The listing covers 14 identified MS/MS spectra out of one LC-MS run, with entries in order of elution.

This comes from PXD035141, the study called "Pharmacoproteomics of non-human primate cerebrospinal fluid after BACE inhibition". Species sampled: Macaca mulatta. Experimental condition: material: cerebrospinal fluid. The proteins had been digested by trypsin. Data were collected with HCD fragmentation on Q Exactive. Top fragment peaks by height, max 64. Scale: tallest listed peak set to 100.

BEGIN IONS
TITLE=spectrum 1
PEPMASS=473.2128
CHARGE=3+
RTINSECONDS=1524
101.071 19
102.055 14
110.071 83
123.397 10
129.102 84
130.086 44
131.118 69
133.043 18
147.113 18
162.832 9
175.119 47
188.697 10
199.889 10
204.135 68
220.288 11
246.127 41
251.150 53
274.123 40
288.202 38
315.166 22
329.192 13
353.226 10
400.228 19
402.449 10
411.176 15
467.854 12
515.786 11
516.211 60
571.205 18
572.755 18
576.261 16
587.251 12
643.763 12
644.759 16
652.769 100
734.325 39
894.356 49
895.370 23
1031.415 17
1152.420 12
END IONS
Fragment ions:
147.113 → y_1
204.135 → y_2
576.261 → y_5
734.325 → y_7
894.356 → y_8
1031.415 → y_9
516.211 → y_9 2+
572.755 → y_10 2+
652.769 → y_11 2+
274.123 → b_2
129.102 → y_1-H2O
130.086 → y_1-NH3
315.166 → y_3-H2O
643.763 → y_11-H2O 2+
246.127 → a_2
251.150 → int(LH)
411.176 → int(C[+57.0215]LH)
571.205 → int(C[+57.0215]LHC[+57.0215])
101.071 → imm. Q
102.055 → imm. E
110.071 → imm. H
133.043 → imm. C(cam)
Matches: {"LC[+57.0215]LHC[+57.0215]SADQEGK": "high, 99%"}
Theoretical neutral mass: 1416.6126 Da; Explained intensity: 71%; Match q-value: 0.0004; Taxon: Macaca mulatta; Residues whose order the peaks leave open: S6-A7, D8-E10

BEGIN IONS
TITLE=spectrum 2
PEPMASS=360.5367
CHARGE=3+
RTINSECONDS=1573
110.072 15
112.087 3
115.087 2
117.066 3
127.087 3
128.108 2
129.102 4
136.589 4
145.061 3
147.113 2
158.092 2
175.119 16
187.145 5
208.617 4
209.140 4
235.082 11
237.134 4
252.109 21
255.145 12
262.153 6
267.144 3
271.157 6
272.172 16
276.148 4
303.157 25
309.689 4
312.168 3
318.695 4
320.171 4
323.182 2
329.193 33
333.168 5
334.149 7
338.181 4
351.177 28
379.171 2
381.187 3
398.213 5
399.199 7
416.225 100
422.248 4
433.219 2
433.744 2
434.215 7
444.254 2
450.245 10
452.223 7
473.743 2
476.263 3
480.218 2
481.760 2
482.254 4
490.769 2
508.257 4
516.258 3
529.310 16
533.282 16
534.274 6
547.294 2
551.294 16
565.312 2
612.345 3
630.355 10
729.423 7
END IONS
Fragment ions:
175.119 → y_1
272.172 → y_2
136.589 → y_2 2+
329.193 → y_3
416.225 → y_4
208.617 → y_4 2+
529.310 → y_5
630.355 → y_6
729.423 → y_7
433.744 → y_8 2+
490.769 → y_9 2+
351.177 → b_3
450.245 → b_4
551.294 → b_5
276.148 → b_5 2+
158.092 → y_1-NH3
255.145 → y_2-NH3
312.168 → y_3-NH3
398.213 → y_4-H2O
399.199 → y_4-NH3
612.345 → y_6-H2O
481.760 → y_9-H2O 2+
482.254 → y_9-NH3 2+
333.168 → b_3-H2O
334.149 → b_3-NH3
433.219 → b_4-NH3
533.282 → b_5-H2O
267.144 → b_5-H2O 2+
323.182 → a_3
422.248 → a_4
117.066 → int(SG-CO)
145.061 → int(SG)
209.140 → int(HV-CO)
237.134 → int(HV)
252.109 → int(NH)
320.171 → int(HVT-H2O)
338.181 → int(HVT)
452.223 → int(NHVT)
110.072 → imm. H
112.087 → imm. R-NH3
Matches: {"VNHVTLSGPR": "high, 99%"}
Theoretical neutral mass: 1078.5883 Da; Explained intensity: 79%; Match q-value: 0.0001; Residues whose order the peaks leave open: none

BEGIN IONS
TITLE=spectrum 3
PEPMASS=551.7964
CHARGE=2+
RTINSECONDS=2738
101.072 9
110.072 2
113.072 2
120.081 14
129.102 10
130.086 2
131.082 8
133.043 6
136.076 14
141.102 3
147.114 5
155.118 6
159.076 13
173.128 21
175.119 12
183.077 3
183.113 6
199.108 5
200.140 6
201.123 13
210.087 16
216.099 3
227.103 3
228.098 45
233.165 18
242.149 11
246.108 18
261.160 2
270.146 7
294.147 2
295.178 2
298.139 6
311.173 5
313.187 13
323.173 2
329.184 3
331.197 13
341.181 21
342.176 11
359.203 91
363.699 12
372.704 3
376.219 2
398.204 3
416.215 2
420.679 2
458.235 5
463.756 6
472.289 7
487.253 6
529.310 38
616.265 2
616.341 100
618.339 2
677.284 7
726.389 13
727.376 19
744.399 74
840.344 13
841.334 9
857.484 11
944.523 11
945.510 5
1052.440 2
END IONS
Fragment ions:
175.119 → y_1
359.203 → y_3
472.289 → y_4
529.310 → y_5
616.341 → y_6
372.704 → y_7 2+
857.484 → y_8
944.523 → y_9
159.076 → b_2
246.108 → b_3
487.253 → b_5
342.176 → y_3-NH3
363.699 → y_7-H2O 2+
463.756 → y_9-H2O 2+
228.098 → b_3-H2O
341.181 → b_4-H2O
131.082 → a_2
173.128 → int(SL-CO)
183.113 → int(SL-H2O)
201.123 → int(SL)
216.099 → int(QS)
242.149 → int(LQ)
311.173 → int(SLQ-H2O)
329.184 → int(SLQ)
416.215 → int(SSLQ)
101.072 → imm. Q
Matches: {"ASSLQSGIPSR": "high, 99%"}
Theoretical neutral mass: 1101.5778 Da; Explained intensity: 60%; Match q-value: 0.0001; Residues whose order the peaks leave open: A1-S2, P9-S10

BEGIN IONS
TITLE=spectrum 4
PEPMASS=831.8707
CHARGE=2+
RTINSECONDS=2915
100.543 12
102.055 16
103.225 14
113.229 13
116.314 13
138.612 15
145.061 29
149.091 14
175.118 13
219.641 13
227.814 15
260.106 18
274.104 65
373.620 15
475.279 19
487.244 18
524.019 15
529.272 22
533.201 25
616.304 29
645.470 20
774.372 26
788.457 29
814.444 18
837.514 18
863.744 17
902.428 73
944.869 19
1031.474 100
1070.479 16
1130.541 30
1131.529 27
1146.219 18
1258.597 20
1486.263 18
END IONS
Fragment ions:
175.118 → y_1
529.272 → y_5
616.304 → y_6
774.372 → y_8
902.428 → y_10
1031.474 → y_11
1130.541 → y_12
1258.597 → y_13
145.061 → b_2
274.104 → b_3
533.201 → b_5
260.106 → int(MQ)
102.055 → imm. E
Matches: {"SGEMQVEAGGTSPAGER": "high, 99%"}
Theoretical neutral mass: 1661.7315 Da; Explained intensity: 55%; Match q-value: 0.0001; Taxon: Macaca mulatta; Residues whose order the peaks leave open: S1-G2, A8-G9, G10-T11, P13-E16

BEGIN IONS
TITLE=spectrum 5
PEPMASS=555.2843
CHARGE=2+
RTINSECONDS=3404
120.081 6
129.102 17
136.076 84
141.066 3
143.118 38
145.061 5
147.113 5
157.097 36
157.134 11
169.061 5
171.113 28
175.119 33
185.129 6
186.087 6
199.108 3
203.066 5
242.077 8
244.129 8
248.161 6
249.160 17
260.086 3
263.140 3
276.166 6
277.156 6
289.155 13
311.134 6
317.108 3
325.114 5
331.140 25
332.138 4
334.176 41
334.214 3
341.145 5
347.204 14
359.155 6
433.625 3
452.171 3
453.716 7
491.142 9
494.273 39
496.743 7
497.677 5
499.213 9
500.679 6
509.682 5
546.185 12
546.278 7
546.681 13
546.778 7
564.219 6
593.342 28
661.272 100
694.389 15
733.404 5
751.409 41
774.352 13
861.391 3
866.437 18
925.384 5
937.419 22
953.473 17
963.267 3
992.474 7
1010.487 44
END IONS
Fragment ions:
175.119 → y_1
276.166 → y_2
347.204 → y_3
494.273 → y_4
593.342 → y_5
694.389 → y_6
751.409 → y_7
866.437 → y_8
953.473 → y_9
1010.487 → y_10
157.097 → b_2
244.129 → b_3
359.155 → b_4
733.404 → y_7-H2O
992.474 → y_10-H2O
496.743 → y_10-H2O 2+
341.145 → b_4-H2O
499.213 → b_6-H2O
129.102 → a_2
546.278 → prec-H2O 2+
145.061 → int(GS)
203.066 → int(SD)
242.077 → int(GSD-H2O)
260.086 → int(GSD)
317.108 → int(GSDG)
120.081 → imm. F
546.778 → prec-H2O 2+ 13C
Matches: {"VGSDGTVFATR": "high, 99%"}
Theoretical neutral mass: 1108.5513 Da; Explained intensity: 43%; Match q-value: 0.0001; Residues whose order the peaks leave open: none

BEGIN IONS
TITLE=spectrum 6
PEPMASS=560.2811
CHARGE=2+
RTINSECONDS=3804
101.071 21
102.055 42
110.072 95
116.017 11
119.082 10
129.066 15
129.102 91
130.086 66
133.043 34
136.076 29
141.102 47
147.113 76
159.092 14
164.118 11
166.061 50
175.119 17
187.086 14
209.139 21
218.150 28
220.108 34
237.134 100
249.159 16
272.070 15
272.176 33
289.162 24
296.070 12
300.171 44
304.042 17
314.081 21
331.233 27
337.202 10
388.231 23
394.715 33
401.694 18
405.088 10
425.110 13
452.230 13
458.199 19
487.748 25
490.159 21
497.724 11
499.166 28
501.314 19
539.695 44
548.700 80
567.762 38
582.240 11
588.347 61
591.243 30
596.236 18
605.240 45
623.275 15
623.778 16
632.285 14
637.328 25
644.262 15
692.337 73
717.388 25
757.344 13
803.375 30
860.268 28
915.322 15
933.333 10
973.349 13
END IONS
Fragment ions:
147.113 → y_1
692.337 → y_6
300.171 → b_2
129.102 → y_1-H2O
130.086 → y_1-NH3
803.375 → y_7-NH3
272.176 → a_2
101.071 → imm. Q
136.076 → imm. Y
159.092 → imm. W
Matches: {"LWQPYNNGK": "fairly high, 90%"}
Theoretical neutral mass: 1118.5509 Da; Explained intensity: 25%; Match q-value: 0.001; Residues whose order the peaks leave open: L1-W2, P4-G8

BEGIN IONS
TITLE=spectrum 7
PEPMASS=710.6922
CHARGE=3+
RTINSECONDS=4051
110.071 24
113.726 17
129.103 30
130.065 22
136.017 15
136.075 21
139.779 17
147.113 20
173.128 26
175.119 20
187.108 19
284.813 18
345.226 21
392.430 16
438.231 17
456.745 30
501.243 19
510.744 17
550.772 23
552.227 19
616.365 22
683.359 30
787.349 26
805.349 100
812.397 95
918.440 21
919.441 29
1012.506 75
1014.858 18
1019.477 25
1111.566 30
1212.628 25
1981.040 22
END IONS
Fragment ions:
175.119 → y_1
345.226 → y_3
683.359 → y_6
812.397 → y_7
1012.506 → y_9
1111.566 → y_10
1212.628 → y_11
805.349 → b_7
918.440 → b_8
1019.477 → b_9
787.349 → b_7-H2O
501.243 → b_9-H2O 2+
550.772 → b_10-H2O 2+
110.071 → imm. H
Matches: {"M[+15.9949]RPSTDTITVTVENSHGLR": "fairly high, 90%"}
Theoretical neutral mass: 2129.0535 Da; Explained intensity: 57%; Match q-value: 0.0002; Residues whose order the peaks leave open: M1-T7, T11-V12, N14-H16, G17-L18

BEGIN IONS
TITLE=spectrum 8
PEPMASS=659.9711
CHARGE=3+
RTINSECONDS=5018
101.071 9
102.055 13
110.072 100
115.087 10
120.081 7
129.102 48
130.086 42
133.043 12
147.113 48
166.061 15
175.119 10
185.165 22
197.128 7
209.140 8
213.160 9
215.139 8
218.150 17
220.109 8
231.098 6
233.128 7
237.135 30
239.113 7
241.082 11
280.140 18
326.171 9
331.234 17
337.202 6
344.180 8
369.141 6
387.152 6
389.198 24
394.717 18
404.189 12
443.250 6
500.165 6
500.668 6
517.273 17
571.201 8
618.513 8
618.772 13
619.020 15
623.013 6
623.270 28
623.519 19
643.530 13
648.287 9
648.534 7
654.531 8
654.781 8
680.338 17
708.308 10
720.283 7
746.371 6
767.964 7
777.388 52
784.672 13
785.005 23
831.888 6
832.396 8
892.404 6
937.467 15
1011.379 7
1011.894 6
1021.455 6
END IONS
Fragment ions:
175.119 → y_1
404.189 → y_3
517.273 → y_4
680.338 → y_5
777.388 → y_6
389.198 → y_6 2+
1021.455 → y_8
215.139 → b_2
344.180 → b_3
443.250 → b_4
197.128 → b_2-H2O
326.171 → b_3-H2O
101.071 → imm. Q
102.055 → imm. E
Matches: {"ITEVQEEQEDPYLNDR": "high, 99%"}
Theoretical neutral mass: 1976.8963 Da; Explained intensity: 21%; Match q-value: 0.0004; Taxon: Macaca mulatta; Residues whose order the peaks leave open: I1-T2, Q5-Q8, E9-D10, N14-D15

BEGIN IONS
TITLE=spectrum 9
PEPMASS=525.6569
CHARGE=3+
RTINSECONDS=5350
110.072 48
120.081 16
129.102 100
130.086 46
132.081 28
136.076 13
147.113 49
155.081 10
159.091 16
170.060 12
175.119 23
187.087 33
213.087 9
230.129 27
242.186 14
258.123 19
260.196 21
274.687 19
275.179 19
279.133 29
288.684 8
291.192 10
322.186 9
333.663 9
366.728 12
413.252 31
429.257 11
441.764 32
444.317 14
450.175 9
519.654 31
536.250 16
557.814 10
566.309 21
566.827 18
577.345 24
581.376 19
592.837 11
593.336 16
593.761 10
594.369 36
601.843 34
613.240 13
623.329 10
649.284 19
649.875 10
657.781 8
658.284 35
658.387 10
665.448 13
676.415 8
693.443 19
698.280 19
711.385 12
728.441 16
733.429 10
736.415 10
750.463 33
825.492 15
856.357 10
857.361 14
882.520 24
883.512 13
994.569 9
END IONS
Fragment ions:
147.113 → y_1
260.196 → y_2
444.317 → y_4
581.376 → y_5
291.192 → y_5 2+
728.441 → y_6
825.492 → y_7
413.252 → y_7 2+
882.520 → y_8
441.764 → y_8 2+
594.369 → b_5
693.443 → b_6
750.463 → b_7
601.843 → b_11 2+
658.387 → b_12 2+
129.102 → y_1-H2O
130.086 → y_1-NH3
242.186 → y_2-H2O
577.345 → b_5-NH3
288.684 → b_5-H2O 2+
676.415 → b_6-NH3
733.429 → b_7-NH3
366.728 → b_7-H2O 2+
557.814 → b_10-NH3 2+
592.837 → b_11-H2O 2+
593.336 → b_11-NH3 2+
649.875 → b_12-NH3 2+
665.448 → a_6
519.654 → prec-H2O 3+
155.081 → int(GP)
322.186 → int(HAI)
566.309 → int(PFHAI)
110.072 → imm. H
120.081 → imm. F
Matches: {"QVRPIVGPFHAILK": "high, 99%"}
Theoretical neutral mass: 1573.9457 Da; Explained intensity: 61%; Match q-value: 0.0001; Taxon: Macaca mulatta; Residues whose order the peaks leave open: Q1-I5

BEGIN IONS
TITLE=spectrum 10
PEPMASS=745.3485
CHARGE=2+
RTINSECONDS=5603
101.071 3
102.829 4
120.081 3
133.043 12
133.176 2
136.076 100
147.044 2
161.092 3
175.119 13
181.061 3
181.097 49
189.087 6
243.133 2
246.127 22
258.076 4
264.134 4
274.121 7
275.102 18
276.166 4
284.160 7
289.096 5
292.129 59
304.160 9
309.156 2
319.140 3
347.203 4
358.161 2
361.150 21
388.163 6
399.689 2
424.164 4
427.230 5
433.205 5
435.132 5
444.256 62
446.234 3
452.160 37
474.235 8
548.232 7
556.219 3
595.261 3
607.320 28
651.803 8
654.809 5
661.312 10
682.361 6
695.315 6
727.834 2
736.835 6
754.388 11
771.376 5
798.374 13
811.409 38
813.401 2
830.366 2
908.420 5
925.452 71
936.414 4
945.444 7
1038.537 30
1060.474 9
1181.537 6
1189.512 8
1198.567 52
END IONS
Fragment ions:
175.119 → y_1
276.166 → y_2
347.203 → y_3
444.256 → y_4
607.320 → y_5
754.388 → y_6
811.409 → y_7
925.452 → y_8
1038.537 → y_9
1198.567 → y_10
292.129 → b_2
452.160 → b_3
427.230 → y_4-NH3
908.420 → y_8-NH3
1181.537 → y_10-NH3
654.809 → y_11-H2O 2+
274.121 → b_2-H2O
275.102 → b_2-NH3
435.132 → b_3-NH3
264.134 → a_2
424.164 → a_3
736.835 → prec-NH3 2+
289.096 → int(QC[+57.0215])
319.140 → int(NGF)
388.163 → int(C[+57.0215]IN)
433.205 → int(YPAT)
101.071 → imm. Q
120.081 → imm. F
133.043 → imm. C(cam)
136.076 → imm. Y
Matches: {"YQC[+57.0215]INGFYPATR": "high, 99%"}
Theoretical neutral mass: 1488.6820 Da; Explained intensity: 72%; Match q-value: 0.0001; Residues whose order the peaks leave open: Y1-Q2

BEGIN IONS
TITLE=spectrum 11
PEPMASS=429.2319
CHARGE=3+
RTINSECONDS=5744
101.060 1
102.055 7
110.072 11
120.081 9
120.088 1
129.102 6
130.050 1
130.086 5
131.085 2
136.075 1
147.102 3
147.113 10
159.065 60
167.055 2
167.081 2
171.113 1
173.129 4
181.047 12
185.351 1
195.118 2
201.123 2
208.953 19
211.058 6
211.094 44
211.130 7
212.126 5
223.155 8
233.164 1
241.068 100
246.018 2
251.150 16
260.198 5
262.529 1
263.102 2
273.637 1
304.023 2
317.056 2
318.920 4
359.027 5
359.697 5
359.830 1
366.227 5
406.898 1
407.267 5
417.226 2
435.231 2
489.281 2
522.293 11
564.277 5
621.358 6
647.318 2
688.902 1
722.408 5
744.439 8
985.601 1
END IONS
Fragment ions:
147.113 → y_1
260.198 → y_2
407.267 → y_3
522.293 → y_4
621.358 → y_5
722.408 → y_6
251.150 → b_2
435.231 → b_4
564.277 → b_5
129.102 → y_1-H2O
130.086 → y_1-NH3
417.226 → b_4-H2O
273.637 → b_5-H2O 2+
647.318 → b_6-H2O
223.155 → a_2
102.055 → imm. E
110.072 → imm. H
120.081 → imm. F
Matches: {"HLPSETVDFLK": "high, 99%"}
Theoretical neutral mass: 1284.6714 Da; Explained intensity: 26%; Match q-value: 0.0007; Taxon: Macaca mulatta; Residues whose order the peaks leave open: H1-L2, P3-S4

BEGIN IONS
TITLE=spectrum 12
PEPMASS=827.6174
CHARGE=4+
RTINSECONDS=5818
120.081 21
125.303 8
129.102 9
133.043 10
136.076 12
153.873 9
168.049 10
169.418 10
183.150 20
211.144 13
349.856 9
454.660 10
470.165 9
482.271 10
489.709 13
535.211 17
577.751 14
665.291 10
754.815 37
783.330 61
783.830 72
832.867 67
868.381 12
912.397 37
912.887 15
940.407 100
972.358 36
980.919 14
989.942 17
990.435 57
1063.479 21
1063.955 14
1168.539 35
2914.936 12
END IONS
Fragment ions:
754.815 → y_12 2+
783.330 → y_13 2+
832.867 → y_14 2+
868.381 → y_15 2+
940.407 → y_17 2+
989.942 → y_18 2+
1063.479 → y_19 2+
1168.539 → y_21 2+
972.358 → b_8
535.211 → b_9 2+
665.291 → b_11 2+
980.919 → y_18-H2O 2+
183.150 → int(LP-CO)
211.144 → int(LP)
120.081 → imm. F
133.043 → imm. C(cam)
783.830 → y_13 2+ 13C
Matches: {"GSHC[+57.0215]EQC[+57.0215]LPLFVGSAVGGGTC[+57.0215]RPC[+57.0215]HTFC[+57.0215]R": "fairly high, 90%"}
Theoretical neutral mass: 3306.4362 Da; Explained intensity: 69%; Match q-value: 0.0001; Residues whose order the peaks leave open: G1-L8, G13-S14, G18-R29

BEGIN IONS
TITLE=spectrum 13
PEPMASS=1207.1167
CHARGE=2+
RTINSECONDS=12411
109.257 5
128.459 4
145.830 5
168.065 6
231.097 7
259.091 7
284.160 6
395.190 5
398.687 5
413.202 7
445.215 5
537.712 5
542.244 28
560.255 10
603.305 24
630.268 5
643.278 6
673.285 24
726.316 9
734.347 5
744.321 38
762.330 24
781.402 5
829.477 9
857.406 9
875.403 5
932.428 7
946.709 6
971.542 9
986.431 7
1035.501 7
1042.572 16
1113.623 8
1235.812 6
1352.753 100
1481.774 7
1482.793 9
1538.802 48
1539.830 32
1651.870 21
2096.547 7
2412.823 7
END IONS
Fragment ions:
603.305 → y_5
829.477 → y_7
971.542 → y_9
1042.572 → y_10
1113.623 → y_11
1352.753 → y_14
1481.774 → y_15
1538.802 → y_16
1651.870 → y_17
560.255 → b_5
762.330 → b_7
875.403 → b_8
932.428 → b_9
284.160 → b_3-H2O
413.202 → b_4-H2O
542.244 → b_5-H2O
673.285 → b_6-H2O
744.321 → b_7-H2O
857.406 → b_8-H2O
231.097 → int(TE)
259.091 → int(EE)
Matches: {"SLTEEMALGEPAAAAAALLRGEEI": "fairly high, 90%"}
Theoretical neutral mass: 2412.2206 Da; Explained intensity: 73%; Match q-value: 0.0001; Residues whose order the peaks leave open: S1-E5, M6-A7, P11-A13, R20-I24

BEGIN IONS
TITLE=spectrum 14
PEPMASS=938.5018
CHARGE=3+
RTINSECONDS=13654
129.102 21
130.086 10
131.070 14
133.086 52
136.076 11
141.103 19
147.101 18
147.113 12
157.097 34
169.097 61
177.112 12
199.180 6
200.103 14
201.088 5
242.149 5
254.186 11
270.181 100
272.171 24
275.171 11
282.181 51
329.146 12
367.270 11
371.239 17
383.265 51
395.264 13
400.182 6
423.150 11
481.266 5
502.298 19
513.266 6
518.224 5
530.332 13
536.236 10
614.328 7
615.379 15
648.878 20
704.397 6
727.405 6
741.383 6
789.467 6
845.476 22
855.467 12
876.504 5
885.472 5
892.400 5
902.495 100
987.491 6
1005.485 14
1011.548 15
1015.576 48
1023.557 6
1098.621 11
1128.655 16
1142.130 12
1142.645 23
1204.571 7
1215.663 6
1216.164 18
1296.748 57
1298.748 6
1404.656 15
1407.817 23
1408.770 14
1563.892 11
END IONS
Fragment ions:
147.113 → y_1
275.171 → y_2
502.298 → y_4
615.379 → y_5
845.476 → y_7
902.495 → y_8
1015.576 → y_9
1128.655 → y_10
1296.748 → y_12
648.878 → y_12 2+
423.150 → b_4
536.236 → b_5
892.400 → b_8
1005.485 → b_9
1204.571 → b_11
1404.656 → b_13
129.102 → y_1-H2O
130.086 → y_1-NH3
727.405 → y_6-NH3
885.472 → y_8-NH3
518.224 → b_5-H2O
987.491 → b_9-H2O
282.181 → int(LPA)
329.146 → int(QAE)
395.264 → int(LPAI)
400.182 → int(AQAE)
136.076 → imm. Y
Matches: {"GSYDLQDLLAQAELPAILGTELNLQK": "high, 99%"}
Theoretical neutral mass: 2812.4858 Da; Explained intensity: 44%; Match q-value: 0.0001; Taxon: Macaca mulatta; Residues whose order the peaks leave open: G1-D4, Q6-L8, A10-Q11, A12-E13, P15-A16, T20-E21, N23-L24